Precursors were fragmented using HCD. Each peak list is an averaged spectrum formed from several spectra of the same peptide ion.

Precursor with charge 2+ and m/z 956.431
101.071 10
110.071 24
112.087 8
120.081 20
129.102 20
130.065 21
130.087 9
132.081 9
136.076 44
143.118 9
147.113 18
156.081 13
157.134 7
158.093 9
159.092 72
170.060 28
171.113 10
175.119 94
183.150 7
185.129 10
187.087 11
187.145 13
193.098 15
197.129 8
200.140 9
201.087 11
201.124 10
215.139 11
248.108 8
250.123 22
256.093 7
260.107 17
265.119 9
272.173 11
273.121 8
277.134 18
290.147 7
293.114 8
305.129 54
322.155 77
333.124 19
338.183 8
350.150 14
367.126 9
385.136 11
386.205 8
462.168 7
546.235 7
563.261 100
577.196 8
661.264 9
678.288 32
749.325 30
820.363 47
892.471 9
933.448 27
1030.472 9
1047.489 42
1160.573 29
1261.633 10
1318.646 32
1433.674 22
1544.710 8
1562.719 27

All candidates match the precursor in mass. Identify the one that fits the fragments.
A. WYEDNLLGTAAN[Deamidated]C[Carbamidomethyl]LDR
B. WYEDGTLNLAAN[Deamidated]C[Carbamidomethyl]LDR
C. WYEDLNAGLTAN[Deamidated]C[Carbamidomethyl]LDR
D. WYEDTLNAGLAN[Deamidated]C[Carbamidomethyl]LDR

Option B, WYEDGTLNLAAN[Deamidated]C[Carbamidomethyl]LDR.

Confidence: 99%
Peak labels: 563.261 [y4], 175.119 [y1], 322.155 [a2], 159.092 [Imm-W], 820.363 [y7], 136.076 [Imm-Y], 1047.489 [y9], 1318.646 [y12], 678.288 [y5], 749.325 [y6], 1160.573 [y10], 933.448 [y8], 1562.719 [y14], 1433.674 [y13], 350.150 [b2], 187.145 [TL-CO internal], 215.139 [TL internal], 1261.633 [y11], 185.129 [LA internal], 1030.472 [y9-NH3], 265.119 [YE-CO internal], 158.093 [y1-NH3], 661.264 [y5-NH3], 1544.710 [y14-H2O], 197.129 [TL-H2O internal], 273.121 [y2-NH3], 293.114 [YE internal], 112.087 [Imm-R-NH3], 386.205 [y3-NH3], 290.147 [y2], 546.235 [y4-NH3], 157.134 [LA-CO internal]